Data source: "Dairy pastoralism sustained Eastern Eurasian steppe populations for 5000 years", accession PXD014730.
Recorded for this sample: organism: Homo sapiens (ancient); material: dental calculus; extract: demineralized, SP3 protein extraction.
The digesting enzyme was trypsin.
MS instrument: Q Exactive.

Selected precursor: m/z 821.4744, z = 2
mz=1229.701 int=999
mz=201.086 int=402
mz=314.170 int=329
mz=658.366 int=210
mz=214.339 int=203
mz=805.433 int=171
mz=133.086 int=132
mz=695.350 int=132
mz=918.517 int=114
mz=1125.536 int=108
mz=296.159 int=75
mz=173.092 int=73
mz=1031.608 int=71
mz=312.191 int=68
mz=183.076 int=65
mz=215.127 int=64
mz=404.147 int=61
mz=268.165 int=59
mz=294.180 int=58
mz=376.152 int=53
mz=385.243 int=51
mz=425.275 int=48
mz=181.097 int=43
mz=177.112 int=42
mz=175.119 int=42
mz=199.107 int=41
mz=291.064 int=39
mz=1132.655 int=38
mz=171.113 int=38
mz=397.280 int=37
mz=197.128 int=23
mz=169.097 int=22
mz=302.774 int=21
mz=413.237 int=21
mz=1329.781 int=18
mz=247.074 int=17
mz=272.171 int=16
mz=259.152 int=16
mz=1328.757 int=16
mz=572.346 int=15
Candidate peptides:
1. EALVPTLLFPFAAPR - near certain, 99%
PTMs: none
Mass error: +3.2 ppm
Matched intensity: 75%
Backbone bonds with an ion: 10 of 14
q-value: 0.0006
Precursor neutral mass: 1640.934 Da
Interpreted peaks: 169.097 (int(AP)) | 171.113 (int(PT-28)) | 173.092 (a2) | 175.119 (y1) | 181.097 (int(PT-18)) | 183.076 (b2-18) | 197.128 (int(VP)) | 199.107 (int(PT)) | 201.086 (b2) | 272.171 (y2) | 294.180 (int(PTL-18)) | 296.159 (b3-18) | 312.191 (int(PTL)) | 314.170 (b3) | 385.243 (a4) | 413.237 (b4) | 425.275 (int(PTLL)) | 572.346 (int(PTLLF)) | 658.366 (y6) | 805.433 (y7) | 918.517 (y8) | 1031.608 (y9) | 1132.655 (y10) | 1229.701 (y11)